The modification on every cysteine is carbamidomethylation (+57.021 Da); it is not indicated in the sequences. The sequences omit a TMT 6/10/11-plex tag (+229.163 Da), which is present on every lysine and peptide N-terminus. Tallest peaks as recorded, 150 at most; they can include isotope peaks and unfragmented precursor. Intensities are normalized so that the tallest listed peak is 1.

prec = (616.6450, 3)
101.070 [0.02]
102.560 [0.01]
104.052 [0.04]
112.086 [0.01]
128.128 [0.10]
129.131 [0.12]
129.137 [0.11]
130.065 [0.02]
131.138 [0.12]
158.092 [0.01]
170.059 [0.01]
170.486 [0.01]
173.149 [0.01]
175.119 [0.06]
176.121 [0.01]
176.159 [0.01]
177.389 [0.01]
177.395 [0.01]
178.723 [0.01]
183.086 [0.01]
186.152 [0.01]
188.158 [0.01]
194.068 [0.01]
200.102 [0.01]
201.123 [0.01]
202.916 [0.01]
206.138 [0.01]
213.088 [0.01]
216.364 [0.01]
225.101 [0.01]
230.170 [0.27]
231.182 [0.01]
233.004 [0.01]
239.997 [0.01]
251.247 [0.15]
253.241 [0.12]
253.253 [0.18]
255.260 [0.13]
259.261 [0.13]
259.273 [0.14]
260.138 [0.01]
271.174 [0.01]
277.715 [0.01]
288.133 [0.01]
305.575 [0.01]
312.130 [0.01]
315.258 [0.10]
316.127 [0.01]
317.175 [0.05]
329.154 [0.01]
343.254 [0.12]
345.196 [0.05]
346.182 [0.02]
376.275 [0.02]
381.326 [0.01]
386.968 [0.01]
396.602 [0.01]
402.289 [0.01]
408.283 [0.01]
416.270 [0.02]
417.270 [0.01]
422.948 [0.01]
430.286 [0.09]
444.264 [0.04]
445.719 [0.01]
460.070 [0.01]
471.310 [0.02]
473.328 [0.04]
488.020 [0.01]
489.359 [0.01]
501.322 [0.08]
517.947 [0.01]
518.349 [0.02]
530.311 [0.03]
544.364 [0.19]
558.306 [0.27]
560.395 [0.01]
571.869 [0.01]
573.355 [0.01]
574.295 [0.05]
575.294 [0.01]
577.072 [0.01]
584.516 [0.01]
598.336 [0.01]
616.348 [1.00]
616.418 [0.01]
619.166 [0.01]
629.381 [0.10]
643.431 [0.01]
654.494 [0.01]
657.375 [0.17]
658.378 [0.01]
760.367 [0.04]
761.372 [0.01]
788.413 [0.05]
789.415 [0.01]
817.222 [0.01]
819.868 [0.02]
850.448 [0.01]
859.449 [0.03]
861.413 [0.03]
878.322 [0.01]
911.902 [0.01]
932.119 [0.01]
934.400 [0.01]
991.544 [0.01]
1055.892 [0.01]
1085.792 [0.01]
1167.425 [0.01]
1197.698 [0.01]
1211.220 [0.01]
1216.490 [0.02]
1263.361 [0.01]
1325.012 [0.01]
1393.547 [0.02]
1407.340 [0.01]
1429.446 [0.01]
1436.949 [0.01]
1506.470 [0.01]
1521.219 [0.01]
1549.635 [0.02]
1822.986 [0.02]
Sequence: DVNVMAQTWEVGNR
Confidence: very high, 99%
Next best: none
Formula: C76[13C]4H127N22[15N]O25S
Error: -3.6 ppm
Intensity explained: 35%
Bond coverage: 11 of 13
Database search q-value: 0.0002
Source protein: VWFD domain-containing protein (MGAL_10B075027, A0A8B6DL53)
Position in protein: 1192-1205
Taxon: Mytilus galloprovincialis
Measured neutral mass: 1846.913 Da
Residues whose order the peaks leave open: E10-V11, G12-N13
Identified fragments: 230.17 is whole tag, 558.31 is b3, 657.38 is b4, 129.13 is reporter ion, 131.14 is reporter ion, 129.14 is reporter ion, 629.38 is a4, 128.13 is reporter ion, 175.12 is y1, 345.20 is b1, 574.30 is y5, 788.41 is b5, 444.26 is b2, 104.05 is M immonium, 760.37 is y6, 861.41 is y7, 859.45 is b6, 530.31 is a3, 416.27 is a2, 346.18 is y3, 101.07 is Q immonium, 158.09 is y1-NH3, 112.09 is R-NH3 immonium, 329.15 is y3-NH3, 658.38 is b4 13C, 789.42 is b5 13C, 761.37 is y6 13C, 417.27 is a2 13C, 575.29 is y5 13C, 176.12 is y1 13C

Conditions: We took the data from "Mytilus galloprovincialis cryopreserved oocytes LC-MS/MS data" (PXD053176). Taxonomy: Mytilus galloprovincialis. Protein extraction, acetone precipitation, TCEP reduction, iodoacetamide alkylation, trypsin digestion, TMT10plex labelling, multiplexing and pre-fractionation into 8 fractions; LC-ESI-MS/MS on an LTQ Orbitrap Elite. Experimental condition: material: oocytes; multiplexed conditions: seawater control, DMSO 1.5 M, ethylene glycol 1.5 M, each cryoprotectant with flash freezing or monitored slow freezing; fraction: 5. The proteins were cleaved with trypsin. The instrument in this experiment was LTQ Orbitrap Elite.